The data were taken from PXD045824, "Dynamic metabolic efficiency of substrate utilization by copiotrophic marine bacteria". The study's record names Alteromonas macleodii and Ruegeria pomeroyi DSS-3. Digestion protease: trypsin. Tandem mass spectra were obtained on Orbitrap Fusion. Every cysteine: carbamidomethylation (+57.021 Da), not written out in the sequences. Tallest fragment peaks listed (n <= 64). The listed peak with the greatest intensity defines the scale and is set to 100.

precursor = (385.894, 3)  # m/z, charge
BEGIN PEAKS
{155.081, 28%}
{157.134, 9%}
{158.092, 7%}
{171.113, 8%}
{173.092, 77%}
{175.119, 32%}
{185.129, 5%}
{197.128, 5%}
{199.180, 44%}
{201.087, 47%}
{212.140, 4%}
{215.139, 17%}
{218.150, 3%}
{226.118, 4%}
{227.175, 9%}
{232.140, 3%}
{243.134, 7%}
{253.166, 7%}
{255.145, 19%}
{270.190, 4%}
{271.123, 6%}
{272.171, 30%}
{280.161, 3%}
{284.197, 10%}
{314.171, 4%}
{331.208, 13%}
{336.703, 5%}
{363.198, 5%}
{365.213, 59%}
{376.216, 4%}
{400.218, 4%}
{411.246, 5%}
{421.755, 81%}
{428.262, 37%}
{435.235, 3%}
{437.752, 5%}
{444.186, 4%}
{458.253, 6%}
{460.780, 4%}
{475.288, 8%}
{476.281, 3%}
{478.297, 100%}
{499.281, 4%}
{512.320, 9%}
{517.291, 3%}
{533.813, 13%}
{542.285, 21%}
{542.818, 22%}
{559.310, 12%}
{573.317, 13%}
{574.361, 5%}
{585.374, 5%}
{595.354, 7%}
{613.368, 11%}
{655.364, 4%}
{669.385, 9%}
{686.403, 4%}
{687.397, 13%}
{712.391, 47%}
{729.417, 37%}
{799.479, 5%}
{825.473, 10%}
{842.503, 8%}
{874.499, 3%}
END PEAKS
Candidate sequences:
  AELIGIMRPR, very high, 99%
Mods: none
Chemical formula: C50H90N16O13S
Bonds covered: 8 of 9
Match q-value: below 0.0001
Source protein: Cell division protein FtsA (ftsA, Q5LU55)
Position in protein: 324-333
Residues the ladder does not order: M7-R8
Fragment matches:
ion	m/z
y8++	478.30
y7++	421.76
a2	173.09
y6++	365.21
y6-NH3	712.39
b2	201.09
internal-LI-CO	199.18
y6	729.42
y1	175.12
y2	272.17
y9++	542.82
y4-NH3	542.29
y2-NH3	255.15
internal-EL-CO	215.14
y9-H2O++	533.81
y4	559.31
y7-NH3	825.47
internal-LIG	284.20
internal-LI	227.18
internal-IG	171.11
y7	842.50
internal-EL	243.13
y1-NH3	158.09
internal-GIMR	458.25
y3-NH3	411.25
y5++	336.70
y5-NH3	655.36
b3	314.17
y4++	280.16